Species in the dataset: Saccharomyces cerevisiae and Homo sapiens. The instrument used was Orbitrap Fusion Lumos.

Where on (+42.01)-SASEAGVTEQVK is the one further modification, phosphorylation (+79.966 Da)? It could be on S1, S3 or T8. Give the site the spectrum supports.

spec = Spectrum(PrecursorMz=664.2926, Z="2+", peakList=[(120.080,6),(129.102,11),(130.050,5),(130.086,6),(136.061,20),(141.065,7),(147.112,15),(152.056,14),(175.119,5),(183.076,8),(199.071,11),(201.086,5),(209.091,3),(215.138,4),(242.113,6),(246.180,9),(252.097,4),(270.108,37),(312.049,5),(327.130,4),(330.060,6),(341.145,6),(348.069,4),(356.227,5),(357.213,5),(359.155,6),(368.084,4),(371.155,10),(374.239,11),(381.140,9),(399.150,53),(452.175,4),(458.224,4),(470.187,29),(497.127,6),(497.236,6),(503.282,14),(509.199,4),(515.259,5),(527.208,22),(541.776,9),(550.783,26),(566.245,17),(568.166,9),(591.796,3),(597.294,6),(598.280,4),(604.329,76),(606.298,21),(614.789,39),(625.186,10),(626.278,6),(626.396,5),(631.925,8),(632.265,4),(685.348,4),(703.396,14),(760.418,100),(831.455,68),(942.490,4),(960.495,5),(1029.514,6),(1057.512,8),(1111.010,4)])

There is a fit between b1 at 130.050 and b2 at 201.086 and S3, and none between b1 at 130.050 and b2 at 201.086 and S1. The observation of y5 at 604.329, y7 at 760.418 and y8 at 831.455 is consistent with S3 and inconsistent with T8. Modification site S3, peptide (+42.01)-SAS(+79.97)EAGVTEQVK.

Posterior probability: 99%
Interpreted peaks:
| m/z | ion |
|---|---|
| 129.102 | y1-H2O |
| 130.050 | b1 |
| 130.086 | y1-NH3 |
| 147.112 | y1 |
| 183.076 | b2-H2O |
| 201.086 | b2 |
| 246.180 | y2 |
| 270.108 | b3-H3PO4 |
| 341.145 | internal-TEQ-H2O |
| 356.227 | y3-H2O |
| 357.213 | y3-NH3 |
| 359.155 | internal-TEQ |
| 368.084 | b3 |
| 374.239 | y3 |
| 399.150 | b4-H3PO4 |
| 458.224 | internal-VTEQ |
| 470.187 | b5-H3PO4 |
| 497.127 | b4 |
| 503.282 | y4 |
| 515.259 | y10-H3PO4 2+ |
| 527.208 | b6-H3PO4 |
| 550.783 | y11-H3PO4 2+ |
| 568.166 | b5 |
| 604.329 | y5 |
| 625.186 | b6 |
| 626.278 | b7-H3PO4 |
| 703.396 | y6 |
| 760.418 | y7 |
| 831.455 | y8 |
| 942.490 | y9-H2O |
| 960.495 | y9 |
| 1029.514 | y10-H3PO4 |